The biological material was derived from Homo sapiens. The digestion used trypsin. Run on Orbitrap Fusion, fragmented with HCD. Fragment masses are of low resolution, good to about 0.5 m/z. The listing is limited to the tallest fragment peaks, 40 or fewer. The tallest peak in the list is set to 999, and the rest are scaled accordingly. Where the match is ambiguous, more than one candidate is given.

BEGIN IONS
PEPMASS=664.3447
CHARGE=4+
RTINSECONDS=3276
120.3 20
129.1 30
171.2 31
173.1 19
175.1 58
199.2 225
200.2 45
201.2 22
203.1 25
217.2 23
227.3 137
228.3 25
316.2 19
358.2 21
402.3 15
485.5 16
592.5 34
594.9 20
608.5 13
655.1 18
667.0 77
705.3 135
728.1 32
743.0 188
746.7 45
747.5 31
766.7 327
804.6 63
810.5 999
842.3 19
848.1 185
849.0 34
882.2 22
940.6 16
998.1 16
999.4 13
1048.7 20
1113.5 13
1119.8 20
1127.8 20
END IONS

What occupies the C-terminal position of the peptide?
Arginine [R].

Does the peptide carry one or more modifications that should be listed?
Negative.

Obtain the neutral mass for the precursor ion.
Multiplying (m/z − 1.00728) by 4 gives a neutral mass of 2653.350 Da.

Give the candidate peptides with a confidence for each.
ILMAIDSELVDRDVVHTSEEARR
Estimated probability: 0.99

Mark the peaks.
mz,ion
175.1,y1+
747.5,y6+
667.0,y17+++
705.3,y18+++
743.0,y19+++
766.7,y20+++
810.5,y21+++
848.1,y22+++
227.3,b2+
358.2,b3+
199.2,a2+

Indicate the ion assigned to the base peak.
m/z 810.5 is assigned as y21+++, that is, the last 21 residues (MAIDSELVDRDVVHTSEEARR), charge 3+.

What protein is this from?
Exportin-T (XPOT, O43592), residues 145 to 167.

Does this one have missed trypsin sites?
Yes, 2: after R12 and R22.